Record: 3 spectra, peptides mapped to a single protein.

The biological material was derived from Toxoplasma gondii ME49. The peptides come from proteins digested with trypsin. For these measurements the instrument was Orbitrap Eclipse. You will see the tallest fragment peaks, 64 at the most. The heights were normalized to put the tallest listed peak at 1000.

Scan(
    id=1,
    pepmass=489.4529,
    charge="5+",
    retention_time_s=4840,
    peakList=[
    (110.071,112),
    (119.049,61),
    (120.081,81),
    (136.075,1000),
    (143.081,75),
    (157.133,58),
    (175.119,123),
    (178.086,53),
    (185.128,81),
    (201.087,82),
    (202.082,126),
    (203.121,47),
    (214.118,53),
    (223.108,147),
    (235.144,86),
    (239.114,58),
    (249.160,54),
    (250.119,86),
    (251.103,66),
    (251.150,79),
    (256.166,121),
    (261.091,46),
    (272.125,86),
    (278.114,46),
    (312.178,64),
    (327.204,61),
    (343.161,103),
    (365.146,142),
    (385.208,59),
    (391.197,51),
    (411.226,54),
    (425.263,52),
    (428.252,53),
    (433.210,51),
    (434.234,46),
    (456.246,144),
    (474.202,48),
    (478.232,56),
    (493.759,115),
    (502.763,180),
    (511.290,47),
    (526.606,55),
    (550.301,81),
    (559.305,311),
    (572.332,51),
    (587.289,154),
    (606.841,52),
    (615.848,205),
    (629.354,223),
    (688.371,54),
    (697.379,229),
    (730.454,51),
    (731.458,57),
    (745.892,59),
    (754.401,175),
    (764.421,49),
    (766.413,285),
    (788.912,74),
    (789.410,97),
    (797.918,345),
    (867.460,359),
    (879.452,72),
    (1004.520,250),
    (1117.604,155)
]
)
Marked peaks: imm(H) 110.071, imm(F) 120.081, imm(Y) 136.075, internal-AA 143.081, a2 157.133, y1 175.119, b2 185.128, internal-AE 201.087, internal-SN 202.082, internal-AAA 214.118, internal-YS-28 223.108, internal-HT 239.114, internal-NY-28 250.119, internal-YS 251.103, internal-LH 251.150, b3 256.166, internal-EM 261.091, internal-AAE 272.125, internal-NY 278.114, y2 312.178, b4 327.204, internal-AAAE 343.161, internal-YSN 365.146, internal-NYI 391.197, y3 425.263, a5 428.252, y7^2 434.234, b5 456.246, internal-SNYI 478.232, y8-18^2 493.759, y8^2 502.763, y9-18^2 550.301, y9^2 559.305, y4 572.332, b6 587.289, y10-18^2 606.841, y10^2 615.848, y5 629.354, y11-18^2 688.371, y11^2 697.379, y12-17^2 745.892, y12^2 754.401, y6 766.413, y13-18^2 788.912, y13-17^2 789.410, y13^2 797.918, y7 867.460, y14^2 879.452, y8 1004.520, y9 1117.604
First choice: LAAAEMVYSNYILHTHGFLHR, 0.99

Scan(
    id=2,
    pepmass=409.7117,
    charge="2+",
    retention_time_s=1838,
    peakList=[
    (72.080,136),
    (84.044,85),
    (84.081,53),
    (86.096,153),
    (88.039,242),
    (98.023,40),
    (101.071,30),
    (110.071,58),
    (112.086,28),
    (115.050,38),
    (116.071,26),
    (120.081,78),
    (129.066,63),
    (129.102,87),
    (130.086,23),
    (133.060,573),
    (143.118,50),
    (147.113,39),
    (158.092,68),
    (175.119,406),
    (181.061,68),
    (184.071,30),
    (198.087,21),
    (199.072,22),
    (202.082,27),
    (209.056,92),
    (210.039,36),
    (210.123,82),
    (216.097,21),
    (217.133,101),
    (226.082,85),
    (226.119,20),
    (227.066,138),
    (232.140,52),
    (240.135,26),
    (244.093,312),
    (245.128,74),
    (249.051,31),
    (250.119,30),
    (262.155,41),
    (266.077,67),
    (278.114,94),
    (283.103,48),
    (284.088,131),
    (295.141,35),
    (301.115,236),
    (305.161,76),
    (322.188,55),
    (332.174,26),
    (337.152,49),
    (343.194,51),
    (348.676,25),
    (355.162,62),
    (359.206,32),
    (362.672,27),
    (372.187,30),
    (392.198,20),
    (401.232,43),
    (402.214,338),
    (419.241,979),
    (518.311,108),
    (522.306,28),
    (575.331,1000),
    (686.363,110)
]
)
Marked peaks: imm(V) 72.080, imm(Q-17) 84.044, a1 88.039, imm(Q) 101.071, imm(R-17) 112.086, imm(F) 120.081, y1-17 158.092, y1 175.119, a2 216.097, internal-PF-28 217.133, b2-18 226.082, b2-17 227.066, b2 244.093, internal-PF 245.128, b3-18 283.103, b3-17 284.088, b3 301.115, y2-17 305.161, y2 322.188, y3-18 401.232, y3-17 402.214, y3 419.241, y4 518.311, y5 575.331, y6-17 686.363
First choice: DQGVPFR, 0.99

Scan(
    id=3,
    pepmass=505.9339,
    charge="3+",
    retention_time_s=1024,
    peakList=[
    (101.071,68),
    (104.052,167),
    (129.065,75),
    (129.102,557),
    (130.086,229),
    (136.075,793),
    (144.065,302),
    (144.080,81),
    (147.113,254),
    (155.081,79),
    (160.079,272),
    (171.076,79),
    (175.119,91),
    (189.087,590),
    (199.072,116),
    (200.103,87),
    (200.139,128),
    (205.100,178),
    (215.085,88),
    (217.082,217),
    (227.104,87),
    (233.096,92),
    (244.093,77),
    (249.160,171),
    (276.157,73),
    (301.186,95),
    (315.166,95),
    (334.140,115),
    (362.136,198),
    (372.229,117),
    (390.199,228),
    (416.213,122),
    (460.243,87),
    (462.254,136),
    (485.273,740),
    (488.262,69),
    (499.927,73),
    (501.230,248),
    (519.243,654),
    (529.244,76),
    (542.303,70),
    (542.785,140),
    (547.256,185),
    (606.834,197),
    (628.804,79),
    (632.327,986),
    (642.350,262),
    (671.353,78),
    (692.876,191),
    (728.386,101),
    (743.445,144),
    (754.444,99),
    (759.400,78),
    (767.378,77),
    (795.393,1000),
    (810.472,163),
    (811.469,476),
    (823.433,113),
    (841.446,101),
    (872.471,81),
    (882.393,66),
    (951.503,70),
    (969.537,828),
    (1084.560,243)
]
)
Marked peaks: imm(M) 104.052, y1-18 129.102, y1-17 130.086, y1 147.113, a2 205.100, b2-18 215.085, b2 233.096, internal-TAK 301.186, internal-AKD 315.166, y6^2 372.229, internal-TAKD 416.213, y12^3 462.254, y8^2 485.273, precursor-18^3 499.927, b5-18 529.244, y9^2 542.785, b5 547.256, y10^2 606.834, b11^2 628.804, y11^2 642.350, y12^2 692.876, y6 743.445, y8 969.537, y9 1084.560
First choice: MTAKDPEERPTLK, 0.99

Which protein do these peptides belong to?
Serine/threonine-protein kinase WNG1 (ROP35, A0A7J6K7Y0).

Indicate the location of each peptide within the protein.
LAAAEMVYSNYILHTHGFLHR (465-485), MTAKDPEERPTLK (573-585), DQGVPFR (605-611).

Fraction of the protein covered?
6% coverage, from 41 of 640 residues.